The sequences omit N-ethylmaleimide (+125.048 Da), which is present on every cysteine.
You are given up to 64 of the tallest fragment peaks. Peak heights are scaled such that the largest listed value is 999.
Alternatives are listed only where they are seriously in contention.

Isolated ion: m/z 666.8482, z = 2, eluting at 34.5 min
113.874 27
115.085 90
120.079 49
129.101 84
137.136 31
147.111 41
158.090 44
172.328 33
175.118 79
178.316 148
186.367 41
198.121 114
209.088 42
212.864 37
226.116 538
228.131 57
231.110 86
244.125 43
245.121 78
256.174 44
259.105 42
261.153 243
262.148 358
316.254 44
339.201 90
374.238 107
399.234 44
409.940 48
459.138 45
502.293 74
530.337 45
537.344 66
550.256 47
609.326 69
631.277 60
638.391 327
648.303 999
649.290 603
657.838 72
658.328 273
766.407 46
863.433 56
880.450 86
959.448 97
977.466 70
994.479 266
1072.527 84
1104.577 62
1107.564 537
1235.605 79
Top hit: PQLNNTYQINK
Match confidence: 99%
Not ruled out: nothing close
Formula: C58H93N17O19
Intensity explained: 47%
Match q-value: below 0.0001
Residues the ladder does not order: T6-Y7
Annotation:
113.874 27 ?
115.085 90 ?
120.079 49 ?
129.101 84 y1-H2O
137.136 31 ?
147.111 41 y1
158.090 44 ?
172.328 33 ?
175.118 79 ?
178.316 148 ?
186.367 41 ?
198.121 114 a2
209.088 42 b2-NH3
212.864 37 ?
226.116 538 b2
228.131 57 int. LN
231.110 86 ?
244.125 43 y2-NH3
245.121 78 ?
256.174 44 ?
259.105 42 ?
261.153 243 y2
262.148 358 ?
316.254 44 ?
339.201 90 b3
374.238 107 y3
399.234 44 ?
409.940 48 ?
459.138 45 ?
502.293 74 y4
530.337 45 ?
537.344 66 ?
550.256 47 b5-NH3
609.326 69 ?
631.277 60 ?
638.391 327 ?
648.303 999 ?
649.290 603 ?
657.838 72 parent-H2O++
658.328 273 parent-NH3++
766.407 46 y6
863.433 56 y7-NH3
880.450 86 y7
959.448 97 b8
977.466 70 y8-NH3
994.479 266 y8
1072.527 84 b9
1104.577 62 ?
1107.564 537 y9
1235.605 79 y10

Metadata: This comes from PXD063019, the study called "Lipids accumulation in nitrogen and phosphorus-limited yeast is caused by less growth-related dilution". Species in the dataset: Yarrowia lipolytica and Rhodotorula toruloides. Experimental condition: strain: IFO0880; material: cells; method: label-free data-dependent acquisition, Orbitrap Fusion Lumos. The proteins underwent trypsin digestion. Peptides were fragmented with HCD.